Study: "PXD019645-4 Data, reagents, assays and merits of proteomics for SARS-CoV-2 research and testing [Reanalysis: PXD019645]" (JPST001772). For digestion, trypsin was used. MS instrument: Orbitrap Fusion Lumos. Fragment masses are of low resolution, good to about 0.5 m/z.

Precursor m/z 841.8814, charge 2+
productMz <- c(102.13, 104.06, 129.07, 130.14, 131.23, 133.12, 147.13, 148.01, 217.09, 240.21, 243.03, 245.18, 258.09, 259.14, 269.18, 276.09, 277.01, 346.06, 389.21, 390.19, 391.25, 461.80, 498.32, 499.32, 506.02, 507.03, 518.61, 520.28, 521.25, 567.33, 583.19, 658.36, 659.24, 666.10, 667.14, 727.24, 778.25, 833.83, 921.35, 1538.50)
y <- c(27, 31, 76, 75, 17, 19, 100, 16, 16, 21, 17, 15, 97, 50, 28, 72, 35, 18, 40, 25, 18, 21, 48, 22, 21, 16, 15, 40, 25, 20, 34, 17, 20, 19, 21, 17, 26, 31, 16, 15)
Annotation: a1 = 102.13 | immonium M = 104.06 | y1-18 = 129.07 | y1 = 147.13 | a2 = 258.09 | b2-17 = 269.18 | y2 = 276.09 | y3 = 389.21 | b4 = 498.32 | b4+i = 499.32 | y4 = 520.28 | b5 = 658.36 | precursor-17^2 = 833.83
Top hit: ERVIC(cam)C(cam)TEDMLEK (prob. 99%)
Chemical formula: C67H115N19O25S3
Mass error: +0.5 ppm
Share of listed intensity explained: 50%
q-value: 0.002